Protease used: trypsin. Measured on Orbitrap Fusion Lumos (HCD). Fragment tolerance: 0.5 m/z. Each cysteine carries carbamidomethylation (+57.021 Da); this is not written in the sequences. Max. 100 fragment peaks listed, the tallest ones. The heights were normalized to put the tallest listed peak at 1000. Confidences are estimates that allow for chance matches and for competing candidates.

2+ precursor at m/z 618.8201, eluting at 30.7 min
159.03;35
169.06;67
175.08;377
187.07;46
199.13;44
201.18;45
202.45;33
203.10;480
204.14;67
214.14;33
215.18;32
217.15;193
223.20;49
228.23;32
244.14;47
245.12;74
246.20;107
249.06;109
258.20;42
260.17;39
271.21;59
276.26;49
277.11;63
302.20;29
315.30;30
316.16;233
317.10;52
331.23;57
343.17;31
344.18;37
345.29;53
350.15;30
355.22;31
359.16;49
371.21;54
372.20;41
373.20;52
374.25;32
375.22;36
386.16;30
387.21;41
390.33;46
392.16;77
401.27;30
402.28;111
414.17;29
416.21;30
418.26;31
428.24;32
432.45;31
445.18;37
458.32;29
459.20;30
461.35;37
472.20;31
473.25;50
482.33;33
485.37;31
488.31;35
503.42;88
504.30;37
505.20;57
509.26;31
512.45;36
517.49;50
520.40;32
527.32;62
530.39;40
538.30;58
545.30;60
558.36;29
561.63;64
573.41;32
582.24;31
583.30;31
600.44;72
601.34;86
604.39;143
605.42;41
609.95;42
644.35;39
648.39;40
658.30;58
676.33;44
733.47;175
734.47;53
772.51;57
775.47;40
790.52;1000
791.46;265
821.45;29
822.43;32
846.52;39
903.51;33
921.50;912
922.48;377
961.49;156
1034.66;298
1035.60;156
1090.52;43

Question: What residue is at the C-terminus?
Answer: Lysine, written K.

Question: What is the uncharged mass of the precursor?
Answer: Evaluating 2 × (m/z − 1.00728) gives 1235.626 Da.

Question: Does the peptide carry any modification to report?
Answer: No.

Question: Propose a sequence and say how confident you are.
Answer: AMIMGETTGVVK
Certainty: firm

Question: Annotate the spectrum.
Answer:
- 246.20: y2
- 345.29: y3
- 402.28: y4
- 503.42: y5
- 604.39: y6
- 733.47: y7
- 790.52: y8
- 921.50: y9
- 1034.66: y10
- 203.10: b2
- 316.16: b3
- 1090.52: b11
- 228.23: y2-H2O
- 485.37: y5-H2O
- 772.51: y8-H2O
- 903.51: y9-H2O
- 175.08: a2
- 605.42: y6 13C
- 791.46: y8 13C
- 922.48: y9 13C
- 1035.60: y10 13C

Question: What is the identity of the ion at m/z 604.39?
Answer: The peak at m/z 604.39 is assigned to y6, which represents the last 6 residues (TTGVVK), charge 1+.